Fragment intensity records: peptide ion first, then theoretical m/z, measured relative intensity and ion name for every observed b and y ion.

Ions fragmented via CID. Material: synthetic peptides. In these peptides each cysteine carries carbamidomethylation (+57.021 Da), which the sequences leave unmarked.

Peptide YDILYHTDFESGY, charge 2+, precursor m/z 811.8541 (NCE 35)
<pre>
239.103 : 5.0 (y2)
279.098 : 5.0 (b2)
326.135 : 22.0 (y3)
392.182 : 12.0 (b3)
455.177 : 8.0 (y4)
478.193 : 2.0 (y8++)
505.266 : 7.0 (b4)
511.235 : 3.0 (b8++)
559.725 : 2.0 (y9++)
584.769 : 6.0 (b9++)
602.246 : 11.0 (y5)
616.267 : 1.0 (y10++)
649.290 : 8.0 (b10++)
668.329 : 10.0 (b5)
672.809 : 10.0 (y11++)
692.806 : 35.0 (b11++)
717.273 : 5.0 (y6)
721.317 : 24.0 (b12++)
730.322 : 2.0 (y12++)
805.388 : 2.0 (b6)
906.436 : 14.0 (b7)
955.379 : 24.0 (y8)
1021.463 : 25.0 (b8)
1118.443 : 36.0 (y9)
1168.531 : 42.0 (b9)
1231.527 : 20.0 (y10)
1297.573 : 100.0 (b10)
1344.611 : 7.0 (y11)
1384.606 : 25.0 (b11)
1441.627 : 13.0 (b12)
1459.638 : 1.0 (y12)
</pre>

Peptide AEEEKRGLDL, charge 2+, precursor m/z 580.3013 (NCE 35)
<pre>
201.087 : 9.0 (b2)
247.129 : 4.0 (y2)
287.171 : 1.0 (y5++)
330.130 : 4.0 (b3)
351.219 : 3.0 (y6++)
372.188 : 2.0 (b6++)
400.698 : 2.0 (b7++)
415.740 : 8.0 (y7++)
417.234 : 2.0 (y4)
457.241 : 10.0 (b8++)
459.172 : 9.0 (b4)
480.261 : 25.0 (y8++)
514.754 : 100.0 (b9++)
544.783 : 16.0 (y9++)
573.336 : 17.0 (y5)
701.430 : 19.0 (y6)
743.368 : 8.0 (b6)
800.390 : 2.0 (b7)
830.473 : 10.0 (y7)
913.474 : 5.0 (b8)
959.516 : 11.0 (y8)
1028.501 : 3.0 (b9)
</pre>

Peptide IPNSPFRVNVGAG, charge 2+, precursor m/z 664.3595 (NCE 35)
<pre>
211.144 : 1.0 (b2)
303.166 : 4.0 (y4)
325.187 : 2.0 (b3)
412.219 : 9.0 (b4)
417.209 : 3.0 (y5)
456.259 : 7.0 (b8++)
458.754 : 4.0 (y9++)
513.280 : 10.0 (b9++)
516.278 : 2.0 (y6)
559.291 : 5.0 (y11++)
562.814 : 27.0 (b10++)
591.325 : 18.0 (b11++)
607.817 : 100.0 (y12++)
626.844 : 39.0 (b12++)
656.340 : 25.0 (b6)
672.379 : 3.0 (y7)
812.441 : 6.0 (b7)
819.447 : 1.0 (y8)
911.510 : 9.0 (b8)
916.500 : 43.0 (y9)
1003.532 : 13.0 (y10)
1025.553 : 12.0 (b9)
1117.575 : 14.0 (y11)
1124.621 : 9.0 (b10)
1181.643 : 3.0 (b11)
1214.628 : 2.0 (y12)
</pre>

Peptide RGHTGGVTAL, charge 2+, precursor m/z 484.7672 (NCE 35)
<pre>
203.139 : 16.4 (y2)
304.187 : 9.6 (y3)
333.178 : 16.4 (b7++)
351.189 : 6.8 (b3)
383.701 : 41.1 (b8++)
406.717 : 2.7 (y9++)
419.220 : 100.0 (b9++)
452.236 : 5.5 (b4)
509.258 : 1.4 (b5)
566.279 : 4.1 (b6)
618.346 : 2.7 (y7)
665.348 : 35.6 (b7)
766.395 : 11.0 (b8)
837.433 : 6.8 (b9)
</pre>

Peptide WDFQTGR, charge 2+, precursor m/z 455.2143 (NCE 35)
<pre>
175.119 : 3.0 (y1)
232.140 : 14.0 (y2)
302.114 : 47.0 (b2)
304.661 : 3.0 (y5++)
333.188 : 20.0 (y3)
449.182 : 8.0 (b3)
461.247 : 18.0 (y4)
577.241 : 7.0 (b4)
608.315 : 100.0 (y5)
678.288 : 2.0 (b5)
723.342 : 19.0 (y6)
</pre>

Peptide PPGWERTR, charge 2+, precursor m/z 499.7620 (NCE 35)
<pre>
175.119 : 7.0 (y1)
195.113 : 2.0 (b2)
276.167 : 6.0 (y2)
374.198 : 1.0 (y5++)
402.709 : 73.0 (y6++)
412.706 : 4.0 (b7++)
432.268 : 17.0 (y3)
438.214 : 6.0 (b4)
451.236 : 100.0 (y7++)
561.310 : 4.0 (y4)
567.256 : 14.0 (b5)
723.357 : 3.0 (b6)
747.390 : 2.0 (y5)
804.411 : 9.0 (y6)
824.405 : 6.0 (b7)
901.464 : 5.0 (y7)
</pre>

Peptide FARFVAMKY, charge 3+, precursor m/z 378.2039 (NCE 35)
<pre>
182.081 : 17.9 (y1)
219.113 : 12.8 (b2)
221.112 : 2.6 (y3++)
256.630 : 20.5 (y4++)
261.645 : 5.1 (b4++)
306.165 : 2.6 (y5++)
310.176 : 15.4 (y2)
311.179 : 38.5 (b5++)
346.698 : 17.9 (b6++)
441.217 : 35.9 (y3)
457.749 : 51.3 (y7++)
476.265 : 5.1 (b8++)
493.268 : 66.7 (y8++)
512.254 : 100.0 (y4)
522.282 : 7.7 (b4)
621.351 : 12.8 (b5)
823.428 : 2.6 (b7)
</pre>

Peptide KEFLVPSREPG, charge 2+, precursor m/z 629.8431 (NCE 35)
<pre>
258.145 : 6.0 (b2)
357.713 : 4.0 (b6++)
371.198 : 1.0 (y7++)
405.213 : 3.0 (b3)
458.236 : 1.0 (y4)
501.274 : 3.0 (y9++)
518.297 : 7.0 (b4)
543.801 : 5.0 (b9++)
545.268 : 3.0 (y5)
565.796 : 1.0 (y10++)
592.327 : 2.0 (b10++)
617.366 : 30.0 (b5)
642.321 : 100.0 (y6)
714.419 : 1.0 (b6)
741.389 : 25.0 (y7)
854.473 : 11.0 (y8)
1001.541 : 17.0 (y9)
1086.594 : 3.0 (b9)
1130.584 : 13.0 (y10)
</pre>

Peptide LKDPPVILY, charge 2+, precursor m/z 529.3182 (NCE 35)
<pre>
182.081 : 29.0 (y1)
227.637 : 5.0 (b4++)
242.186 : 13.0 (b2)
295.165 : 34.0 (y2)
357.213 : 8.0 (b3)
382.239 : 13.0 (b7++)
408.249 : 7.0 (y3)
438.781 : 100.0 (b8++)
454.266 : 3.0 (b4)
472.776 : 2.0 (y8++)
507.318 : 5.0 (y4)
604.370 : 5.0 (y5)
650.387 : 18.0 (b6)
701.423 : 10.0 (y6)
763.471 : 73.0 (b7)
816.450 : 29.0 (y7)
876.555 : 50.0 (b8)
944.545 : 2.0 (y8)
</pre>

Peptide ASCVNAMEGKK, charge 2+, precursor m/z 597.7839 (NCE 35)
<pre>
275.208 : 1.0 (y2)
319.107 : 11.0 (b3)
332.229 : 15.0 (y3)
418.175 : 5.0 (b4)
438.734 : 1.0 (y8++)
461.272 : 14.0 (y4)
518.749 : 100.0 (y9++)
524.731 : 2.0 (b10++)
532.218 : 7.0 (b5)
562.265 : 47.0 (y10++)
592.312 : 10.0 (y5)
663.349 : 24.0 (y6)
734.296 : 4.0 (b7)
777.392 : 84.0 (y7)
863.339 : 6.0 (b8)
876.461 : 47.0 (y8)
920.360 : 2.0 (b9)
1036.491 : 13.0 (y9)
1048.455 : 8.0 (b10)
</pre>